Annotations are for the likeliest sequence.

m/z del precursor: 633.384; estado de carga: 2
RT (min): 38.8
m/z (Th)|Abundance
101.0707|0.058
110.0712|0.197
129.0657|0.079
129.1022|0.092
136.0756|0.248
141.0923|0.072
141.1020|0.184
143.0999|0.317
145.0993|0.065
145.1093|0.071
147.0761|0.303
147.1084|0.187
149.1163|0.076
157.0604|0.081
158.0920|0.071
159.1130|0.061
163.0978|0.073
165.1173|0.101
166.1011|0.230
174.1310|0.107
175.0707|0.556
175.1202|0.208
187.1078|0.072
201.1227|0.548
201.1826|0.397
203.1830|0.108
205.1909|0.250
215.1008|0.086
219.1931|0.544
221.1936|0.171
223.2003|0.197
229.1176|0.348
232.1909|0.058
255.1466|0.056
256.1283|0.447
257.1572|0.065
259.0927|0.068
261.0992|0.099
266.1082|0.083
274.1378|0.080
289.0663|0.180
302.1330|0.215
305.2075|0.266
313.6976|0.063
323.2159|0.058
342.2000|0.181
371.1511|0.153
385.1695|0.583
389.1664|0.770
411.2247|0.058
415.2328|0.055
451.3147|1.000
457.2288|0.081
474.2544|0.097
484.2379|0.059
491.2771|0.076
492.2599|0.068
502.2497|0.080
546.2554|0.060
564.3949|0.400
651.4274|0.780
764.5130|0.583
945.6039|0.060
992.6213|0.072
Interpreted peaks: 451.3147 = y1 +K[+304.2054], 564.3949 = y2 +L, 651.4274 = y3 +S, 764.5130 = y4 +L, 992.6213 = y6 +DI, 175.0707 = b2 +SS, 274.1378 = b3 +V, 389.1664 = b4 +D, 502.2497 = b5 +I, 157.0604 = b2-H2O, 256.1283 = b3-H2O, 371.1511 = b4-H2O, 484.2379 = b5-H2O, 147.0761 = a2, 474.2544 = a5, 159.1130 = int. SV-CO, 187.1078 = int. SV, 201.1227 = int. LS, 215.1008 = int. VD, 229.1176 = int. DI, 302.1330 = int. SVD, 342.2000 = int. DIL
Sequences that fit:
1. SSVDILSLK[+304.2054] - confident, 99%
Molecular formula: C49[13C]7H100N13[15N]O18
Monoisotopic mass: 1264.7545 Da
Bond coverage: 7 of 8
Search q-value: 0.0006
From protein: Long-chain-fatty-acid--CoA ligase (A0A5J6BAJ3)
Organism: Ctenopharyngodon idella
Precursor neutral mass: 1264.753 Da
Stretches of unproven order: none

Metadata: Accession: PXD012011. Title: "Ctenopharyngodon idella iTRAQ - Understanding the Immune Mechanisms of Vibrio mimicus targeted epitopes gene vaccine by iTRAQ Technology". The sample was obtained from Ctenopharyngodon idella. The digesting enzyme was trypsin. The data come from Q Exactive.